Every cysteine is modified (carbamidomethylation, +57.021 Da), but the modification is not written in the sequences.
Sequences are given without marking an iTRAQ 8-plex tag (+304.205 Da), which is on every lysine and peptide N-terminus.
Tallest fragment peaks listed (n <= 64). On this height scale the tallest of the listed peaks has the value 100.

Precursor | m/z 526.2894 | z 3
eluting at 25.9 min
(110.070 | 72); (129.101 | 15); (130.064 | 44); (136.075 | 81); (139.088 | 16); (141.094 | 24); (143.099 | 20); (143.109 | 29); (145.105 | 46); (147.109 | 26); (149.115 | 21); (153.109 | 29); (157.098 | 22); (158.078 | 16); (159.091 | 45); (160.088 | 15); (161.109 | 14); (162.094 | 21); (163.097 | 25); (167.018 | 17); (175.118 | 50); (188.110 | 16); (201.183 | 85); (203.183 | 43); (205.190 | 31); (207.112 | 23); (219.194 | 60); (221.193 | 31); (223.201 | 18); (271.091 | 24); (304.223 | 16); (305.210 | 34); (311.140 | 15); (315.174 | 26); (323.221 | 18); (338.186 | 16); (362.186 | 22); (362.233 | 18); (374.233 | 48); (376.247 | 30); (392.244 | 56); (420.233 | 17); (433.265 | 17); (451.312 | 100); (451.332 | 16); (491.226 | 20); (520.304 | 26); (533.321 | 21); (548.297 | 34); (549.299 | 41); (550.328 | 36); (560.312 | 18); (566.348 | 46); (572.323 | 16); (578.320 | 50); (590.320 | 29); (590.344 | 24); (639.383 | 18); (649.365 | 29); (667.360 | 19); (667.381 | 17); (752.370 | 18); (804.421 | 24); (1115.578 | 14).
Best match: SWAQSFDK [0.99]
Modified residues: only the fixed ones | Calculated mass: 1575.8507 Da | Error: -2.7 ppm | Explained intensity: 22% | Backbone bonds with an ion: 5 of 7 | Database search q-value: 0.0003 | Taxon: Felis catus | Measured neutral mass: 1575.846 Da
Marked peaks:
159.09  imm W
305.21  whole tag
392.24  b1
451.31  y1
550.33  a2
560.31  b2-H2O
566.35  y2
578.32  b2
649.37  b3

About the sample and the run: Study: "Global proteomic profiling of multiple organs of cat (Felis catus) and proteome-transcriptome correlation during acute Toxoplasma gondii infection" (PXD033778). Organism: Felis catus. Sample conditions: time: 7 days post-infection. The sample was digested using trypsin. The spectra were recorded on TripleTOF 5600.